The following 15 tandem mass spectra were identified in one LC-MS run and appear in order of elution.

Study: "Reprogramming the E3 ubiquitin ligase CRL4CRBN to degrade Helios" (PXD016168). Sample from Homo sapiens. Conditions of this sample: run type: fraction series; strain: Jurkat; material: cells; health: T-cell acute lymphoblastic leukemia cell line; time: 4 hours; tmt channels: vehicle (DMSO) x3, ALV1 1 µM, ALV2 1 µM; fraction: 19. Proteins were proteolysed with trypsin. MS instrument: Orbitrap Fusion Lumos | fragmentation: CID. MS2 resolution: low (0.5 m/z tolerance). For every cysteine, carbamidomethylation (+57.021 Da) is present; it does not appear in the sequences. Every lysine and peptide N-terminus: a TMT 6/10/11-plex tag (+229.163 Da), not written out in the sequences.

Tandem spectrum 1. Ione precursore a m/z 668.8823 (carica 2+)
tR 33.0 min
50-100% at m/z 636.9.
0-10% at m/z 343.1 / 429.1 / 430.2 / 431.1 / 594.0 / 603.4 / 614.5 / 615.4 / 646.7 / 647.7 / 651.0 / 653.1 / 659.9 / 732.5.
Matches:
  M[Oxidation]VEEVQK - 90%
Precursor error: +2.0 ppm | Protein's organism: Homo sapiens | Residues the ladder does not order: M1-V2, V5-K7
What each peak is:
y5^2+	431.1
y3	603.4
precursor-18^2+	659.9

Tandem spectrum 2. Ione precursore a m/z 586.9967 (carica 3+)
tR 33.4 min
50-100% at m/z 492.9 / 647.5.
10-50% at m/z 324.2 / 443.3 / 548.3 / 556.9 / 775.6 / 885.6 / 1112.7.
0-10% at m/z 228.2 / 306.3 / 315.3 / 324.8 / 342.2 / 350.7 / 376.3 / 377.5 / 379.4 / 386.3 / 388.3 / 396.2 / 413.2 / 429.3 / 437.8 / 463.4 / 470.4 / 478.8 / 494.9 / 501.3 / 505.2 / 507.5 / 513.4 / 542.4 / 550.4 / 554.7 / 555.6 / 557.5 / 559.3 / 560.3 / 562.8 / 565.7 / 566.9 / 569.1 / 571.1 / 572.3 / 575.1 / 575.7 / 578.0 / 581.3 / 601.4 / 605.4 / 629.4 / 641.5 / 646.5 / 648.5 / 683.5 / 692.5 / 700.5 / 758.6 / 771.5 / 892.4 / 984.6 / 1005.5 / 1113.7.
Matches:
  QNEVANVQPSSK - 99%
Precursor error: +0.3 ppm | Protein's organism: Homo sapiens | Residues the ladder does not order: Q1-V4
What each peak is:
y4^2+	324.2
y1	376.3
y1 13C	377.5
y5^2+	388.3
y6^2+	437.8
b6^2+	443.3
y2	463.4
b7^2+	492.9
y3	550.4
b8^2+	556.9
y4-18	629.4
y4	647.5
y4 13C	648.5
b4	700.5
y5-17	758.6
b5	771.5
y5	775.6
b6	885.6
b7	984.6
b8	1112.7
b8 13C	1113.7

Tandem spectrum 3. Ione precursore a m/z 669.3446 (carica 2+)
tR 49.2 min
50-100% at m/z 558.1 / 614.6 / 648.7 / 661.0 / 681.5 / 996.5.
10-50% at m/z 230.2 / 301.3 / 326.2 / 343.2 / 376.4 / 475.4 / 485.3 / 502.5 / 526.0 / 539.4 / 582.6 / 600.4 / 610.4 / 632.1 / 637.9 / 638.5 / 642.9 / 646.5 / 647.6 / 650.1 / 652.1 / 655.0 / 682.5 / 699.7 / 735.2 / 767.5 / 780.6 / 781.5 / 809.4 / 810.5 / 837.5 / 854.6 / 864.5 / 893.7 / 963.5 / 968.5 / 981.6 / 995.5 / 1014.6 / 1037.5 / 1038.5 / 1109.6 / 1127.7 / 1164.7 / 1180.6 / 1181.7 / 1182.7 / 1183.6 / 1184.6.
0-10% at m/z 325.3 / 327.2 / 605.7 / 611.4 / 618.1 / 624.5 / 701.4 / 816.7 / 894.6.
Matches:
  AGGSGSYWPAR - 90%
Precursor error: +1.5 ppm | Protein's organism: Homo sapiens | Residues the ladder does not order: G2-S4, G5-Y7, P9-R11
What each peak is:
b1	301.3
y3-18	325.3
y3-17	326.2
y3	343.2
b4	502.5
b7	809.4
y9-17	963.5
b8	995.5
y10	1037.5

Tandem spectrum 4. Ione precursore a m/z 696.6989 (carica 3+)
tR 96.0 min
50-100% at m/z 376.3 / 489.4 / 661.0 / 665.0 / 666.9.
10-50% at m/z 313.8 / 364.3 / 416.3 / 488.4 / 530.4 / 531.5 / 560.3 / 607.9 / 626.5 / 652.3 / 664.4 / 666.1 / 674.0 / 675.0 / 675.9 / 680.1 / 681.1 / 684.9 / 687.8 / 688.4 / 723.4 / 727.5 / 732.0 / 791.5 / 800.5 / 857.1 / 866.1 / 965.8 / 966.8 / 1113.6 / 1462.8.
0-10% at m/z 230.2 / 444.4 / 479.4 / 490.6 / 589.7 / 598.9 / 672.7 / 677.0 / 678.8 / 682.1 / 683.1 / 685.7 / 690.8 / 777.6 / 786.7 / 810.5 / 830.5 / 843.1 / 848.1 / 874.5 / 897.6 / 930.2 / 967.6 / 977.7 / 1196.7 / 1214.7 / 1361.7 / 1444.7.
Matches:
  QAMYSSTDTFTHLK - 99%
Precursor error: -0.7 ppm | Protein's organism: Homo sapiens | Residues the ladder does not order: T7-D8
What each peak is:
y3^2+	313.8
y4^2+ or y7^3+	364.3
y1	376.3
y6^2+	488.4
y2	489.4
y2 13C	490.6
b3	560.3
b9-18^2+	598.9
b9^2+	607.9
y3	626.5
precursor-18^3+	690.8
b4	723.4
y4	727.5
b11^2+	732.0
b12-18^2+	791.5
b12^2+	800.5
b5	810.5
y12^2+	830.5
b13-18^2+	848.1
b13^2+ or y13-18^2+	857.1
y13^2+	866.1
y5	874.5
b6	897.6
b8	1113.6
b9-18	1196.7
b9	1214.7
b10	1361.7
b11-18	1444.7
b11	1462.8

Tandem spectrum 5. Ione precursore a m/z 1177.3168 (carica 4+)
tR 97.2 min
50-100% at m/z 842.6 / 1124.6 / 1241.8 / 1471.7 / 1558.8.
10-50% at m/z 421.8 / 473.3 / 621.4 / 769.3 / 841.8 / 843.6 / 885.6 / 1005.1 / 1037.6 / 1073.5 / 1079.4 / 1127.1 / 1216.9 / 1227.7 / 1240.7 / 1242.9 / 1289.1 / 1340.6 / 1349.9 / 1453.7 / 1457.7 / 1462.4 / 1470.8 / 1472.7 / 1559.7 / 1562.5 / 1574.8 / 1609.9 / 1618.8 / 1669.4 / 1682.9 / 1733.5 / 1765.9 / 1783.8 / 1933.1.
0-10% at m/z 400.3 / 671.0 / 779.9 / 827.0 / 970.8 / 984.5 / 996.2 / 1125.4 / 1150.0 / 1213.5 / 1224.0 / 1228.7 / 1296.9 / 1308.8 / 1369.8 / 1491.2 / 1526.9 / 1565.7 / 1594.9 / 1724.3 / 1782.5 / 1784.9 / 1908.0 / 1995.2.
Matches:
  QSSECSESPSYSPQPQPFPQNSSQSAAITQPSSQPGSQPK - 90%
Precursor error: +2.9 ppm | Protein's organism: Homo sapiens | Residues the ladder does not order: Q1-E7, P9-S10, P13-Q14, P15-Q16, P17-F18, P19-N21, S22-S25, P31-S33, P35-Q38, P39-K40
What each peak is:
y6^2+	421.8
y2	473.3
y10^2+	621.4
b12^2+	779.9
y6	842.6
y6 13C	843.6
y7	970.8
b16^2+	1005.1
b7	1037.6
b8	1124.6
b8 13C	1125.4
b18^2+	1127.1
y22^2+	1227.7
y10	1241.8
y10 13C	1242.9
b21^2+	1296.9
b10	1308.8
y24^2+	1349.9
y11	1369.8
b11-18	1453.7
y26^2+	1462.4
y12	1470.8
b11	1471.7
b11 13C	1472.7
b25^2+	1491.2
b12	1558.8
b12 13C	1559.7
b27^2+	1562.5
y28^2+	1574.8
b28^2+ or y29^2+	1618.8
b29^2+	1669.4
b30-18^2+	1724.3
b30^2+	1733.5
b14-18	1765.9
b14	1783.8
b14 13C	1784.9
b34^2+	1933.1

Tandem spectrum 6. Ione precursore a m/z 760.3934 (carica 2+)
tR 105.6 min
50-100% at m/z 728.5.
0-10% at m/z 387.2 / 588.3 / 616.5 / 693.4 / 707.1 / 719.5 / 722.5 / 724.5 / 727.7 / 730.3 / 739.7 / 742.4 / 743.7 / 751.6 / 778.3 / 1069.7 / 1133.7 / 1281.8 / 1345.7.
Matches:
  SWIM[Oxidation]LQEPDR - 90%
Precursor error: +1.2 ppm | Protein's organism: Homo sapiens | Residues the ladder does not order: S1-E7, P8-D9
What each peak is:
y3	387.2
precursor-18^2+	751.6
b7	1133.7
b9	1345.7

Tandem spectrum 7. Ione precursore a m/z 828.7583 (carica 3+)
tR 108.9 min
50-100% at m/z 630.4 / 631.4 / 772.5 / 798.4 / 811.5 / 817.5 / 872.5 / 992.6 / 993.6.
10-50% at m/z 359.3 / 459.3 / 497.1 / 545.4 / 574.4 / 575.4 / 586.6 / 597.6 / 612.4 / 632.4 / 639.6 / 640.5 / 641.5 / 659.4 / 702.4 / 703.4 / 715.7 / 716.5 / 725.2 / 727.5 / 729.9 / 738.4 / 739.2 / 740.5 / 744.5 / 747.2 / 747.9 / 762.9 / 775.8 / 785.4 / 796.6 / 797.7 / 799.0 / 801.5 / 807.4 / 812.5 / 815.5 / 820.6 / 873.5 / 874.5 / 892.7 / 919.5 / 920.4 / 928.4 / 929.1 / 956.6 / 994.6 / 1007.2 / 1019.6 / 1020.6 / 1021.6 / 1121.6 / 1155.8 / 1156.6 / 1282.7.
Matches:
  EPSSPPPAPTSSTFGLQDGNLR - 90%
Precursor error: +1.4 ppm | Protein's organism: Homo sapiens | Residues the ladder does not order: P2-S4, P6-A8, P9-S11, S12-T13, G19-L21
What each peak is:
b1	359.3
y4	459.3
y5	574.4
b4-18	612.4
b4	630.4
b11^2+	639.6
y6	702.4
b5	727.5
y14^2+	747.2
y7	815.5
y8	872.5
b8	992.6
y9	1019.6
b21^2+	1155.8

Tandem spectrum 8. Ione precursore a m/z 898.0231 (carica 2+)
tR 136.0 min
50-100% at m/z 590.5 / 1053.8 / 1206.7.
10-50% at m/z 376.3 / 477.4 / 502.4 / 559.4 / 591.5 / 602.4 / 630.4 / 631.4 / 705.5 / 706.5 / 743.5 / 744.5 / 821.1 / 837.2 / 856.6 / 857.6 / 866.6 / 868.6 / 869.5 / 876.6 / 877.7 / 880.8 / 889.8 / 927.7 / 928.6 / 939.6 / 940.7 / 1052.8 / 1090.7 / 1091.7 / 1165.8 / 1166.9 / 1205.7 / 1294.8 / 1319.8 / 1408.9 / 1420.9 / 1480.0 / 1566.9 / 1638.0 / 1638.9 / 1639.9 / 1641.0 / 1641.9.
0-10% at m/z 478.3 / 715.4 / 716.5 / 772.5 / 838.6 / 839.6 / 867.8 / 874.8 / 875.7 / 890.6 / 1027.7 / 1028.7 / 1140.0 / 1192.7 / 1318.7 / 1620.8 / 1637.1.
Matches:
  SANGAILAYDITK - 99%
Precursor error: +1.3 ppm | Protein's organism: Homo sapiens | Residues the ladder does not order: S1-N3
What each peak is:
y1	376.3
y2	477.4
y2 13C	478.3
b3	502.4
b4	559.4
y3	590.5
y3 13C	591.5
a5	602.4
b5	630.4
b5 13C	631.4
y4	705.5
a6	715.4
b6	743.5
b7-18	838.6
b7-17	839.6
b7	856.6
y5	868.6
b8	927.7
y6	939.6
y7	1052.8
b9	1090.7
y8	1165.8
b10	1205.7
b11	1318.7

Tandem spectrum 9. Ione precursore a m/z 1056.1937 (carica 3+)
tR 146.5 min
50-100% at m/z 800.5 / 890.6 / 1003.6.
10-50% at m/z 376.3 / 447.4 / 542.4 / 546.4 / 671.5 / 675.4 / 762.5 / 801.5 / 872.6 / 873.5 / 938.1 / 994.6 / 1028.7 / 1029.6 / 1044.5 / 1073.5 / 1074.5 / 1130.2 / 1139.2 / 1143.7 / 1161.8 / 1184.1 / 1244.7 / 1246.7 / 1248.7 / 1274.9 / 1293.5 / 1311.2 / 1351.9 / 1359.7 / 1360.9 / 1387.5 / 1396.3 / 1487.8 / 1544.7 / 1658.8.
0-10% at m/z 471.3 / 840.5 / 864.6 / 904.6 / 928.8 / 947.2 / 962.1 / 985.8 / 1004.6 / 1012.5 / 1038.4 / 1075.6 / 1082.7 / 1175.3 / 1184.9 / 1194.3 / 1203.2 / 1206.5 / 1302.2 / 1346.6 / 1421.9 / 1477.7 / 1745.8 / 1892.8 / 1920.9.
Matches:
  QLAEEPMDTDQGNSM[Oxidation]LSAIQSEVAK - 98%
Precursor error: +0.5 ppm | Protein's organism: Homo sapiens | Residues the ladder does not order: Q1-L2, P6-M7
What each peak is:
y1	376.3
y2	447.4
b2	471.3
b3	542.4
y3	546.4
b4	671.5
y4	675.4
y5	762.5
b5	800.5
b5 13C	801.5
y14^2+	840.5
b14-18^2+	864.6
y6-18	872.6
b14^2+	873.5
y6	890.6
y15^2+	904.6
b15-18^2+	938.1
b15^2+	947.2
y16^2+	962.1
y7-18	985.8
b16-18^2+	994.6
y7	1003.6
y7 13C	1004.6
y17^2+	1012.5
b7	1028.7
b7 13C	1029.6
b18-18^2+	1073.5
y8	1074.5
y8 13C	1075.6
b18^2+	1082.7
b19-18^2+	1130.2
b19^2+	1139.2
b8 or y9-18	1143.7
y9	1161.8
y20-18^2+	1175.3
y20^2+	1184.1
b20-18^2+	1194.3
b20^2+	1203.2
b9	1244.7
b21^2+	1246.7
y21^2+	1248.7
y10	1274.9
b22-18^2+	1302.2
b22^2+	1311.2
b23-18^2+	1351.9
b10	1359.7
b23^2+	1360.9
b24-18^2+	1387.5
b24^2+	1396.3
y11	1421.9
b11	1487.8
b12	1544.7
b13	1658.8
b14	1745.8
b15	1892.8

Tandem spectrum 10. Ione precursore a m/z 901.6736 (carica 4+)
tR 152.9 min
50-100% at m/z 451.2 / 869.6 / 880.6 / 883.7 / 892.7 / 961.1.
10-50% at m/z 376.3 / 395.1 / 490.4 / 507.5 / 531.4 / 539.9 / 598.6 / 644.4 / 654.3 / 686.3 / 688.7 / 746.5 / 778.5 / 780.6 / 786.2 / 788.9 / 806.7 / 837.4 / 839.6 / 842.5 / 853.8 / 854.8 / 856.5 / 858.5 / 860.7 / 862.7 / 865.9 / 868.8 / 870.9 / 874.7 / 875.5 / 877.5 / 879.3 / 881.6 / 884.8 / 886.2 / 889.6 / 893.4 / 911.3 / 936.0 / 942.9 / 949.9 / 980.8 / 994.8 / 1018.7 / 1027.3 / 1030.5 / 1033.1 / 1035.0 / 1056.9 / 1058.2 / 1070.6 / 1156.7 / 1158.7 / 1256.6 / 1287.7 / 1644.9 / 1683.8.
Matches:
  QLPCNHLFHDGCIVPWLEQHDSCPVCR - 99%
Precursor error: +0.6 ppm | Protein's organism: Homo sapiens | Residues the ladder does not order: Q1-H6, F8-D10, C12-V14, P15-L17, S22-C23, P24-R27
What each peak is:
b6^2+	490.4
y4	531.4
y10^2+	644.4
y16^3+	686.3
b10^2+	746.5
y6	778.5
y13^2+ or b5	842.5
y7	893.4
b21^3+	942.9
b14^2+	961.1
y8	1030.5
y17^2+	1056.9
y9	1158.7
y20^2+	1256.6
b19^2+ or y10	1287.7
y13	1683.8

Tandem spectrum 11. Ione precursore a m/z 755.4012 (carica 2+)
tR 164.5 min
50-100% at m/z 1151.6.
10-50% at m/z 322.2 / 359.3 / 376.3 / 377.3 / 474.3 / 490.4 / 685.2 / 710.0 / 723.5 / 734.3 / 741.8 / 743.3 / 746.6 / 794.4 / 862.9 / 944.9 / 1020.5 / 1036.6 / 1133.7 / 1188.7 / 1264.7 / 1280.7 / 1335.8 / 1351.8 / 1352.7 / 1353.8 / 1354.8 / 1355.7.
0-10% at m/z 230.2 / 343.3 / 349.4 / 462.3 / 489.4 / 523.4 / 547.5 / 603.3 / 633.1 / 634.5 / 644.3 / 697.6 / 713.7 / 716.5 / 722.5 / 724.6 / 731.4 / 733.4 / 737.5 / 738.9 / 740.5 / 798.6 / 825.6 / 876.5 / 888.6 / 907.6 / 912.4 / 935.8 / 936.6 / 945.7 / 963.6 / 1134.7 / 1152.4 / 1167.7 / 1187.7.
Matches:
  FLGSCLEDLAR - 99%
Precursor error: +1.2 ppm | Protein's organism: Homo sapiens | Residues the ladder does not order: none
What each peak is:
a1	349.4
y3	359.3
b1	377.3
a2	462.3
y4	474.3
b2	490.4
b3	547.5
y5	603.3
b4	634.5
y6	716.5
precursor-18^2+	746.6
b5	794.4
y7	876.5
b6	907.6
y8	963.6
y9	1020.5
b7	1036.6
y10	1133.7
y10 13C	1134.7
b8	1151.6
b8 13C	1152.4
b9	1264.7
b10	1335.8

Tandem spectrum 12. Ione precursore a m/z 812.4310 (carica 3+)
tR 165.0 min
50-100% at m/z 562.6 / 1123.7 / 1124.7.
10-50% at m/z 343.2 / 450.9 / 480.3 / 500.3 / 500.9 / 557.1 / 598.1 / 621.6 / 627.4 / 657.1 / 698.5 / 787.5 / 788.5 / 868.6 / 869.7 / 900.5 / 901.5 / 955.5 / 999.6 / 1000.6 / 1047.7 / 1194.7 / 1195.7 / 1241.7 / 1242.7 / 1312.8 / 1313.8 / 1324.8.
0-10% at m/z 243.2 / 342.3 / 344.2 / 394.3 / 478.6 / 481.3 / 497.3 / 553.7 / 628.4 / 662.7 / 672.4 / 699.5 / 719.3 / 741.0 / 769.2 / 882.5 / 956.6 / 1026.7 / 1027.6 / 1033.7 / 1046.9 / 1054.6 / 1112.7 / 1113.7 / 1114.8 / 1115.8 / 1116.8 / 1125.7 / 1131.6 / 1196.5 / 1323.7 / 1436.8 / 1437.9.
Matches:
  DTPEDIVLEAPASGLAFHPAR - 99%
Precursor error: +0.7 ppm | Protein's organism: Homo sapiens | Residues the ladder does not order: D1-E4, G14-L15, P19-R21
What each peak is:
y3	343.2
b5^2+	394.3
b6^2+	450.9
y4	480.3
y4 13C	481.3
b8^2+	557.1
y11^2+	562.6
y12^2+	598.1
b9^2+	621.6
y5	627.4
b10^2+	657.1
b4	672.4
y6	698.5
y6 13C	699.5
y14^2+	719.3
b12^2+	741.0
b5	787.5
b5 13C	788.5
y8	868.6
b6	900.5
b6 13C	901.5
y9	955.5
y9 13C	956.6
b7	999.6
b7 13C	1000.6
y10	1026.7
b8	1112.7
y11	1123.7
y12	1194.7
b9	1241.7
b10	1312.8
b10 13C	1313.8
y13	1323.7
y14	1436.8

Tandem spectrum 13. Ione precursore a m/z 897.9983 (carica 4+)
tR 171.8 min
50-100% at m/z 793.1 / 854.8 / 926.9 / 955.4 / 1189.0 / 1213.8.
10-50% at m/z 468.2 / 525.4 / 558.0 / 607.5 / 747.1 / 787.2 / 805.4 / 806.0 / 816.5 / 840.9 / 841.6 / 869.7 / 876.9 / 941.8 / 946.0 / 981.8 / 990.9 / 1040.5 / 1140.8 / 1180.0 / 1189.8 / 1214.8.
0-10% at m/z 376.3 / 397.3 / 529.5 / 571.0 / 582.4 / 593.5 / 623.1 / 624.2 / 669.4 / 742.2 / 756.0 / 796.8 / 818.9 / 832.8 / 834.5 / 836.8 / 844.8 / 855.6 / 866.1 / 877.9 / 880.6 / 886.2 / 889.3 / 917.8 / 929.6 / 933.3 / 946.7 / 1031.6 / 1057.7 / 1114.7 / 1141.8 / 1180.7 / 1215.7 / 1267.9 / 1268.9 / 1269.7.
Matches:
  LAEDSALQGVPSLVAGGSPQTLQPVSSSHVAK - 90%
Precursor error: +2.1 ppm | Protein's organism: Homo sapiens | Residues the ladder does not order: L1-A6, P11-V14, G17-S18, P19-Q20, T21-L22, P24-A31
What each peak is:
y1	376.3
b3-18	525.4
b9^2+	558.0
y9^2+	571.0
b10^2+	607.5
y12^2+	742.2
y22^3+	793.1
b6	816.5
y14^2+	854.8
b16^2+	869.7
y16^2+	926.9
b7	929.6
b18^2+	941.8
y17^2+	955.4
y18^2+	990.9
y19^2+ or b8-17	1040.5
b8	1057.7
b9	1114.7
y9	1140.8
y9 13C	1141.8
y22^2+	1189.0
b10	1213.8
b10 13C	1214.8
y10	1268.9

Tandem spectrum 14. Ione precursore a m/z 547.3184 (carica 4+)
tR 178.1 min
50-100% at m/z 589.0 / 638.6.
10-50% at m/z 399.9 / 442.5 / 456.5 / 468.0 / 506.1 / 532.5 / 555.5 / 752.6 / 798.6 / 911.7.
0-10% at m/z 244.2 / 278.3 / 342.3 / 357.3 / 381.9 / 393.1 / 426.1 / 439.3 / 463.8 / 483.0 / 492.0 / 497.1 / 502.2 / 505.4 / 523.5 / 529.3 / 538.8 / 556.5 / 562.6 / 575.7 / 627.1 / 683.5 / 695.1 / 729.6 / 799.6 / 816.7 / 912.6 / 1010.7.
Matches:
  VLIQDLVLEGDLSHIHR - 99%
Precursor error: +1.1 ppm | Protein's organism: Homo sapiens | Residues the ladder does not order: V1-L2, G10-R17
What each peak is:
b4^2+	342.3
y10^3+	393.1
b5^2+	399.9
y11^3+	426.1
b2	442.5
b6^2+	456.5
y12^3+	463.8
y8^2+	468.0
y13^3+	502.2
b7^2+	506.1
y9-18^2+	523.5
y9^2+	532.5
b3	555.5
b3 13C	556.5
b8^2+	562.6
y10^2+	589.0
b9^2+	627.1
y11^2+	638.6
b4	683.5
y12^2+	695.1
y13^2+	752.6
b5	798.6
b5 13C	799.6
y14^2+	816.7
b6	911.7
b6 13C	912.6
b7	1010.7

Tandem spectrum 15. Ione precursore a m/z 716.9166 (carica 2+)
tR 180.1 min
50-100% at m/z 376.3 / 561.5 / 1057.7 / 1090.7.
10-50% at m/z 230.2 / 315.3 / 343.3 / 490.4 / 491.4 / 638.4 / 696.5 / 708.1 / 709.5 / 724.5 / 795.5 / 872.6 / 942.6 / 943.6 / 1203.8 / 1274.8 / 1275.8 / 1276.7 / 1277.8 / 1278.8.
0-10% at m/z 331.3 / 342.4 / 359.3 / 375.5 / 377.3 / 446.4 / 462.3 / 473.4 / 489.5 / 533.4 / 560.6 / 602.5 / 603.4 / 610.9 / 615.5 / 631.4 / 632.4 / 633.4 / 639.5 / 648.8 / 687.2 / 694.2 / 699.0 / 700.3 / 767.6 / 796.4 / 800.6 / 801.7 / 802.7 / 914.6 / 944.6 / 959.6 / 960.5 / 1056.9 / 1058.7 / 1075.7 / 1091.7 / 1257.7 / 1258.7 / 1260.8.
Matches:
  IFAYAFDK - 99%
Precursor error: +1.3 ppm | Protein's organism: Homo sapiens | Residues the ladder does not order: none
What each peak is:
a1	315.3
b1	343.3
y1-17	359.3
y1	376.3
y1 13C	377.3
a2	462.3
b2	490.4
y2	491.4
a3	533.4
b3	561.5
y3	638.4
y3 13C	639.5
a4	696.5
precursor-18^2+	708.1
y4	709.5
b4	724.5
a5	767.6
b5	795.5
b5 13C	796.4
y5	872.6
a6	914.6
b6	942.6
y6	943.6
y6 13C	944.6
b7	1057.7
b7 13C	1058.7
y7	1090.7
y7 13C	1091.7